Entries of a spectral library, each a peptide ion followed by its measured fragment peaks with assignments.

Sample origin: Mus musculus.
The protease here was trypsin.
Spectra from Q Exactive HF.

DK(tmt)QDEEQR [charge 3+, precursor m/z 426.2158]
133.0610 6, 141.1023 9, 155.0818 3, 157.1256 27, 158.0926 8 = y1-17
159.1130 5, 170.1208 3, 171.0846 3, 173.1497 4, 175.1191 30 = y1
175.1564 5, 176.1598 6, 181.0608 8, 185.1285 6, 186.1527 3
188.0919 13, 188.1598 6, 193.1420 4, 195.0767 3, 198.0874 3
199.0716 5, 207.1243 6, 213.0616 5, 213.1232 3, 217.0820 4
223.1521 4, 226.0826 3, 226.1186 3, 227.0663 5, 227.1026 3
229.1670 3, 230.1703 100 = cleaved tag, 235.1191 6, 240.0978 4, 241.0819 4
245.0768 3, 252.0979 3, 268.1401 3, 269.1245 6, 273.2124 3
286.1509 13 = y2-17, 301.2075 5, 303.1774 24 = y2, 304.1615 4, 313.2437 16
316.2547 3, 330.2700 5, 339.2341 7, 367.2291 12, 376.2758 7
380.1565 3, 386.2600 12, 397.1829 4, 398.2717 5, 414.2094 5 = y3-18
432.2198 11 = y3, 445.2968 5 = a2, 473.2922 28 = b2, 543.2526 7 = y4-18, 559.8221 3
560.3214 3, 561.2629 15 = y4, 676.2894 10 = y5, 787.3218 4 = y6-17
Confidence: 0.99

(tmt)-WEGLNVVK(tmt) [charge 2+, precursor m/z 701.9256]
120.0812 12, 133.0433 3, 136.0760 5, 155.0819 2, 159.0921 4 = imm W
167.0820 2, 173.1499 3, 175.1194 3, 175.1566 7, 186.1534 2
187.1442 2, 188.1600 13, 212.1034 4, 214.1190 2, 229.1671 4
230.1705 100 = cleaved tag, 248.1811 14, 273.1238 2, 280.2205 2, 285.1559 2 = internal-GLN
291.1342 3, 301.2438 4, 313.2440 2, 329.2390 5, 343.2546 4
359.2492 2 = y1-17, 376.2761 40 = y1, 386.2606 3, 388.2547 7 = a1, 416.2497 11 = b1
433.2979 2, 473.3292 10, 475.3449 12 = y2, 489.3604 5, 490.3192 6
495.2575 2, 517.2984 4 = a2, 542.3506 4, 545.2930 10 = b2, 559.3514 2
559.6852 3, 574.4135 4 = y3, 587.4289 4, 602.3143 9 = b3, 616.3859 2
626.0573 2, 645.3773 2, 660.4243 2, 671.3942 6, 685.4096 2
687.4036 6 = a4, 688.4558 5 = y4, 715.3982 6 = b4, 742.4312 6, 801.4460 3 = a5
829.4413 19 = b5, 858.5623 4 = y6, 900.5148 3 = a6, 928.5097 9 = b6, 987.6046 2 = y7
1027.5787 4 = b7, 1173.6835 2, 1244.7102 2, 1245.7214 7
Confidence: 0.99